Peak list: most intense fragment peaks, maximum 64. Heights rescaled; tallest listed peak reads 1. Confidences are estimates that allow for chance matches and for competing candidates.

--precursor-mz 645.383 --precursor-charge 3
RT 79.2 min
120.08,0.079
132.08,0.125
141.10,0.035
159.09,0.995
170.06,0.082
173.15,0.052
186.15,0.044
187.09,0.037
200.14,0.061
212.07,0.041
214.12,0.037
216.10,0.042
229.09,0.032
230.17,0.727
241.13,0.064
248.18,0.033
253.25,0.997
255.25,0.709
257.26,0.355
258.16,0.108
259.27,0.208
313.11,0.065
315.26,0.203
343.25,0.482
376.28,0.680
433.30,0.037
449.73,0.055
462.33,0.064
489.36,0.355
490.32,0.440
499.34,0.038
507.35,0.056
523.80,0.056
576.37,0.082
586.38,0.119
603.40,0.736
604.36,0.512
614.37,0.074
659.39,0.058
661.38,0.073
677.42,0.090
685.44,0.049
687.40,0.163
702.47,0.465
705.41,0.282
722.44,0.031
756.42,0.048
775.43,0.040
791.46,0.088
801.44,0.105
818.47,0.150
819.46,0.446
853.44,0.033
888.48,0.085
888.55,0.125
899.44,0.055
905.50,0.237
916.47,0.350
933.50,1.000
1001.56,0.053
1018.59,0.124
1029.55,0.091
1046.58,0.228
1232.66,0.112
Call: [TMT6plex]-IFNTNNLWVNLK[TMT6plex] - almost certain, 99%
PTMs: a TMT 6/10/11-plex tag on the N-terminus and a TMT 6/10/11-plex tag on K12 | Chemical formula: C85[13C]8H146N20[15N]2O22 | Calculated monoisotopic mass: 1933.1191 Da | Bonds covered: 11 of 11 | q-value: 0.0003 | Measured neutral mass: 1933.127 Da | Stretches of unproven order: none
Labelled peaks: [(933.50, "b6"), (159.09, "imm W"), (603.40, "y3"), (230.17, "intact tag"), (376.28, "y1"), (604.36, "b3"), (343.25, "b1"), (702.47, "y4"), (819.46, "b5"), (490.32, "b2"), (489.36, "y2"), (916.47, "b6-NH3"), (705.41, "b4"), (905.50, "a6"), (1046.58, "b7"), (315.26, "a1"), (687.40, "b4-H2O"), (888.55, "y5"), (1018.59, "a7"), (586.38, "y3-NH3"), (1232.66, "b8"), (801.44, "b5-H2O"), (1029.55, "b7-NH3"), (677.42, "a4"), (791.46, "a5"), (576.37, "a3"), (120.08, "imm F"), (462.33, "a2"), (685.44, "y4-NH3"), (216.10, "internal-NT"), (214.12, "internal-VN"), (229.09, "internal-NN")]

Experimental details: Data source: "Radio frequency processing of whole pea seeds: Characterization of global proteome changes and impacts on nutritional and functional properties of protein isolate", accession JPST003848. The sample was prepared from Lathyrus oleraceus subsp. oleraceus. Recorded for this sample: material: seed protein isolate. For digestion, trypsin was used. Acquisition was done on Q Exactive.